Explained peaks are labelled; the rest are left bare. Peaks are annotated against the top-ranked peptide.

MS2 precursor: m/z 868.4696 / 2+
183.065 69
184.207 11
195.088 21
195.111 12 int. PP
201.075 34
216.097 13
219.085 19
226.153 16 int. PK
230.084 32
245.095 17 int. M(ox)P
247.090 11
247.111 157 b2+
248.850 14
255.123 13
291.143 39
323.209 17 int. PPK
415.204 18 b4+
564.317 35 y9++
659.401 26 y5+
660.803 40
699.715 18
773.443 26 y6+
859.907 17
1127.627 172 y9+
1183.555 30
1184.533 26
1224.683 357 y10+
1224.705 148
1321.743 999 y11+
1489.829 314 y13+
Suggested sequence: VM(ox)PAPPPKENAWVKR, highly likely, 90%
Modified residues: oxidation on M2 | Monoisotopic mass: 1734.9239 Da | Explained intensity: 80% | Bonds covered: 6 of 14 | Source protein: Eukaryotic translation initiation factor 4B (EIF4B, P23588) | Protein positions: 473-487 | Observed mass: 1734.925 Da | Stretches of unproven order: V1-M2, P3-A4, P7-E9, A11-R15

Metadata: The specimen is from Homo sapiens. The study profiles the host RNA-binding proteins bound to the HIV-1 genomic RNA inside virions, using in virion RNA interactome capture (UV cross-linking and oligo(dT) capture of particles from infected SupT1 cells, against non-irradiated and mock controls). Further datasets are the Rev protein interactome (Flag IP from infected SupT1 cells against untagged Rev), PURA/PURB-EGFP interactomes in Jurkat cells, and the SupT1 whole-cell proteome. The sample: strain: SupT1; material: Flag immunoprecipitate from cell lysate. Digested with trypsin. The measurements were made on Q Exactive. Fragment m/z values are singly charged equivalents where a charge could be assigned, and as recorded otherwise.